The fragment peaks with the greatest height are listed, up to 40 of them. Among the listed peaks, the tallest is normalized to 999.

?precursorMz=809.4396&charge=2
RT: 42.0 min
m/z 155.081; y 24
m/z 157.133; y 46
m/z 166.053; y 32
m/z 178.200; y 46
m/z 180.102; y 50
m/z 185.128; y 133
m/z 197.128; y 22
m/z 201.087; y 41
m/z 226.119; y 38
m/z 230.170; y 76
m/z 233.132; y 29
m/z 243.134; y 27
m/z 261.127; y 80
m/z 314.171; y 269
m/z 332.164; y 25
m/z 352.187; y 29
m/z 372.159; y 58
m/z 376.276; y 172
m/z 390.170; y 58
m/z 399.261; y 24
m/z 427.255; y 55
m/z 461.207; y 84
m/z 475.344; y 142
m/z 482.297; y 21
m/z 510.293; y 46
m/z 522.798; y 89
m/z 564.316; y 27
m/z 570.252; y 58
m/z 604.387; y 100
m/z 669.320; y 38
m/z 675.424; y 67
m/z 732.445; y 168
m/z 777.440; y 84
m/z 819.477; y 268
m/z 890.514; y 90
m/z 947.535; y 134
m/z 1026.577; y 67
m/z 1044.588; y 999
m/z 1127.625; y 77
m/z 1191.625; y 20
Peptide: IAELM[+15.9949]PGASGAEVK[+229.1629] (confidence 0.99)
Modified residues: oxidation on M5 and a TMT 6/10/11-plex tag on K14; Molecular formula: C67[13C]4H121N16[15N]O23S; Calculated mass: 1616.8646 Da; Precursor error: -0.0 ppm; Explained intensity: 91%; Protein match: 26S proteasome regulatory subunit 8 (Psmc5, P62196); Location: 347-360; Residues the ladder does not order: I1-A2
Peak assignments: 155.081: internal-PG, 157.133: a2, 185.128: b2, 201.087: internal-AE, 226.119: internal-PGA, 230.170: tag ion, 233.132: internal-LM[+15.9949]-CO, 243.134: internal-EL, 261.127: internal-LM[+15.9949], 314.171: b3, 372.159: internal-ELM[+15.9949]-H2O, 376.276: y1, 390.170: internal-ELM[+15.9949], 399.261: a4, 427.255: b4, 461.207: internal-AELM[+15.9949], 475.344: y2, 510.293: b5-CH4SO, 522.798: y9++, 604.387: y3, 675.424: y4, 732.445: y5, 777.440: parent-CH4SO++, 819.477: y6, 890.514: y7, 947.535: y8, 1026.577: y9-H2O, 1044.588: y9, 1127.625: y10-CH4SO, 1191.625: y10

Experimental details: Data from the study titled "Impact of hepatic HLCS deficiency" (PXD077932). Species sampled: Mus musculus. Recorded for this sample: run type: fraction series; material: liver; genotype: Hlcs floxed; time: 24 h fasted; tmt mix: eGFP-injected control and iCre-injected Hlcs liver knockout; fraction: 23. Protein digestion was performed with trypsin. Spectra from Orbitrap Fusion Lumos, fragmentation method HCD.